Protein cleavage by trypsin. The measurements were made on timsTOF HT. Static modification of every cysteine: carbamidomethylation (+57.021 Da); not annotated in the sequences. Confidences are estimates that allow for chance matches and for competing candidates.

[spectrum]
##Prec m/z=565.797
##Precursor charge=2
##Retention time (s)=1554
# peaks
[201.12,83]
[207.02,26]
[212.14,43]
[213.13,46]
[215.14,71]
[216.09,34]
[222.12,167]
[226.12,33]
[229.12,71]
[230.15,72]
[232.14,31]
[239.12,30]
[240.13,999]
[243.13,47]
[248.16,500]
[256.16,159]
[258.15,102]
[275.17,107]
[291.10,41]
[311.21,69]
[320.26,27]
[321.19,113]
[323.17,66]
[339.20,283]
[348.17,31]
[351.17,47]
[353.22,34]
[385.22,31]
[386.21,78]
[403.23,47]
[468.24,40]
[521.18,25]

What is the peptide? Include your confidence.
[Gln->pyro-Glu]-QKVELM[Oxidation]QQK, 99%

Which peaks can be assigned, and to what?
240.13 is b2; 339.20 is b3; 222.12 is b2-18; 321.19 is b3-18; 275.17 is y2; 258.15 is y2-17; 215.14 is internal-EL-28; 311.21 is a3; 243.13 is internal-EL; 403.23 is y3; 212.14 is a2; 468.24 is b4; 385.22 is y3-18